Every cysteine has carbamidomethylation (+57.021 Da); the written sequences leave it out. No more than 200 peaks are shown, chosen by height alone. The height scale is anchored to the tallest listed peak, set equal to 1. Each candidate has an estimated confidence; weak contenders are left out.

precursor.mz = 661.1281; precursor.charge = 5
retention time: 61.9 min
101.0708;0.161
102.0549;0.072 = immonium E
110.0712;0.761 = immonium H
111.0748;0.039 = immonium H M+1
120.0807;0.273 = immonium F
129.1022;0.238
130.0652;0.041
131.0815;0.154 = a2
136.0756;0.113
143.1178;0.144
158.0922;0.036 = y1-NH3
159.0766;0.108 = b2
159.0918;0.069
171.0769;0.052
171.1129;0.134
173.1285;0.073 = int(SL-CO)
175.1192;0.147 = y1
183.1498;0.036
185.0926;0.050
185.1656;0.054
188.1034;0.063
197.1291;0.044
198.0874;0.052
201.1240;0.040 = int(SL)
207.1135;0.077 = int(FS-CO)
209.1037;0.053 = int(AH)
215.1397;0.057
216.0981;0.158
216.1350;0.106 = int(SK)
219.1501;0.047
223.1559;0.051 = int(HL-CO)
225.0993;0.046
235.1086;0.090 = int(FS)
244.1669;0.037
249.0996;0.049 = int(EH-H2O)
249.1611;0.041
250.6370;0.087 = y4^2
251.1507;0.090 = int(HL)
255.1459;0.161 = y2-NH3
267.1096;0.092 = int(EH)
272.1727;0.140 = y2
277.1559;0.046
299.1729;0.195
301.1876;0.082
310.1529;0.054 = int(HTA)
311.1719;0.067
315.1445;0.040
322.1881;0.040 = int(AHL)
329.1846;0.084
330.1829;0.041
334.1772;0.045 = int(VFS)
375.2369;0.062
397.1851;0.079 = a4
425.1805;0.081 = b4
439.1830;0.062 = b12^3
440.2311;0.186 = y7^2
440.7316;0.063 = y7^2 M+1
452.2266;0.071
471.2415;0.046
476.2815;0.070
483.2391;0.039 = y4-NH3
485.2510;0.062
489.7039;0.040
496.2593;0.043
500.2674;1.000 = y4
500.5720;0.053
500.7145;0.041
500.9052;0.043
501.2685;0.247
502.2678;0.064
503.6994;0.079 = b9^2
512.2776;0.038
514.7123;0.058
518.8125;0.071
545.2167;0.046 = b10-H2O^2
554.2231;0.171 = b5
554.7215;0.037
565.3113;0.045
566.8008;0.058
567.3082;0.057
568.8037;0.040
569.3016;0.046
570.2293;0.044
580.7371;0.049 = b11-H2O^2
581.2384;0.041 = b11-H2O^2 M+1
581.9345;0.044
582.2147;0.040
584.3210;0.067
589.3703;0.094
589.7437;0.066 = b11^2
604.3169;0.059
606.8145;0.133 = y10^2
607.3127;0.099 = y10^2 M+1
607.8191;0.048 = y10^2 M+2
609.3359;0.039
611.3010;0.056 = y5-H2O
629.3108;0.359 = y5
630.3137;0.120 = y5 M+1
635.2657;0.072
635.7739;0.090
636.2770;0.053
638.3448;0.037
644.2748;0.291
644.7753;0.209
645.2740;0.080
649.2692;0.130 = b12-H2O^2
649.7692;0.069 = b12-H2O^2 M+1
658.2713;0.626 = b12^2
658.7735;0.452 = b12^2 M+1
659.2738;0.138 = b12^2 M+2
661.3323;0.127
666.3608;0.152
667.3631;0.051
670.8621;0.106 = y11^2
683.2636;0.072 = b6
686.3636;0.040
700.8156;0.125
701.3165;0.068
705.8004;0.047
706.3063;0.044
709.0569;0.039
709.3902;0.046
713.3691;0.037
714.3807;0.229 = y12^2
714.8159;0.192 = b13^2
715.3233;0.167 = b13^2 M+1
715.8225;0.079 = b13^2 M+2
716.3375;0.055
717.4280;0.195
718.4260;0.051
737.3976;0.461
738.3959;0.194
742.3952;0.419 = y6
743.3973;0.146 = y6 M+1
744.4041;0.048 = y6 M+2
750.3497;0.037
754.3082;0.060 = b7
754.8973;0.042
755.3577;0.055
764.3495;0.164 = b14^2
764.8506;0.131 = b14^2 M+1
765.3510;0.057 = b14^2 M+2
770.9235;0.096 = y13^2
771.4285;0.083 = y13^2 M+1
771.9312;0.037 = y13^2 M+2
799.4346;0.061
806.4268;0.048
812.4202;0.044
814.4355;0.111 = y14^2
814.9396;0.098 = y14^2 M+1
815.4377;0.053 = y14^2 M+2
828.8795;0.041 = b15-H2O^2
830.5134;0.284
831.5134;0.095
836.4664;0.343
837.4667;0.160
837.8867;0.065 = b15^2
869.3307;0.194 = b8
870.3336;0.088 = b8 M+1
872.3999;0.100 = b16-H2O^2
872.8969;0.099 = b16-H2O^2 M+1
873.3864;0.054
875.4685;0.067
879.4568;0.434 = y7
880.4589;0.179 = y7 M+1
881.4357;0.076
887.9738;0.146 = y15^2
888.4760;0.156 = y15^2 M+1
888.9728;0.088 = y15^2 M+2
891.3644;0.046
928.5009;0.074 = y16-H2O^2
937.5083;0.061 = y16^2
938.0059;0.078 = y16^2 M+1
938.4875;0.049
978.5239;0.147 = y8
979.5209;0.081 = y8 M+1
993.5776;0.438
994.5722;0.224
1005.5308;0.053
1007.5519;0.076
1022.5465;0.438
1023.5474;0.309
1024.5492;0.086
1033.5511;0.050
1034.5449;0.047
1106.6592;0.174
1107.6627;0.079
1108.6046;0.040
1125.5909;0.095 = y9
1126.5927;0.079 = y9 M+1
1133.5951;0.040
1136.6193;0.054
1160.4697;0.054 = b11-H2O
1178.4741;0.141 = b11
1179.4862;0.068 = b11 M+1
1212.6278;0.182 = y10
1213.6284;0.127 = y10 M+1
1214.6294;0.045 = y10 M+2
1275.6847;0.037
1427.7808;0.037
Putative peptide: SAEHEEADHTAHLVFSLSKSFVHLEPMPR
Probability correct: 99%
Elemental formula: C146H221N41O45S
Theoretical neutral mass: 3300.5986 Da
Precursor mass error: +1.7 ppm
Bond coverage: 24 of 28
Protein: Alpha-2-macroglobulin (LOC113922167, A0A6J2D0A8)
Organism: Zalophus californianus
Precursor neutral mass: 3300.604 Da
Order not shown by the fragments: S1-A2, E3-H4, T10-A11, P26-M27

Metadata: Species of origin: Zalophus californianus. The sample: material: plasma, undepleted. Peptides were generated by digestion with trypsin. Instrument = Orbitrap Fusion Lumos.